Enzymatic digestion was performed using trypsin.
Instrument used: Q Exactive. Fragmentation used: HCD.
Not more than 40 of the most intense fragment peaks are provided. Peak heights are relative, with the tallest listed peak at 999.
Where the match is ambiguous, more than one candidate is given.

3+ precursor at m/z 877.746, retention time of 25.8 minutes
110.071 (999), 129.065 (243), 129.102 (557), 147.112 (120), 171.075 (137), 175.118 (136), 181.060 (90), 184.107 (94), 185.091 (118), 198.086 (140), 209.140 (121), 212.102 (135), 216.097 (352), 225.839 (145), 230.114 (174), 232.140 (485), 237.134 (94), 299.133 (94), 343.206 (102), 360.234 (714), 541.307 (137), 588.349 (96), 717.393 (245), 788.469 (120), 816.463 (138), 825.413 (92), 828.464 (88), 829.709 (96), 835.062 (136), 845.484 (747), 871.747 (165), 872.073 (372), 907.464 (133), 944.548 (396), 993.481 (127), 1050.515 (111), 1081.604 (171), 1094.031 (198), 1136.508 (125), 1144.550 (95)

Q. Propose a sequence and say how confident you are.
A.
1. GATNTSNGDTKENEMHVGSLLN(+0.98)GRK - 0.99

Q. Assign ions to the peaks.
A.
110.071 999 H immonium
129.065 243 b2
129.102 557 y1-H2O
147.112 120 y1
171.075 137 unassigned
175.118 136 unassigned
181.060 90 unassigned
184.107 94 unassigned
185.091 118 unassigned
198.086 140 internal-TN-H2O
209.140 121 internal-HV-CO
212.102 135 b3-H2O
216.097 352 internal-TN
225.839 145 unassigned
230.114 174 b3
232.140 485 unassigned
237.134 94 internal-HV
299.133 94 unassigned
343.206 102 y3-NH3
360.234 714 y3
541.307 137 y10++
588.349 96 y5
717.393 245 unassigned
788.469 120 y7
816.463 138 unassigned
825.413 92 unassigned
828.464 88 y8-NH3
829.709 96 unassigned
835.062 136 y23+++
845.484 747 y8
871.747 165 precursor-H2O+++
872.073 372 precursor-NH3+++
907.464 133 y16++
944.548 396 y9
993.481 127 y18++
1050.515 111 y19++
1081.604 171 y10
1094.031 198 y20++
1136.508 125 b22++
1144.550 95 y21++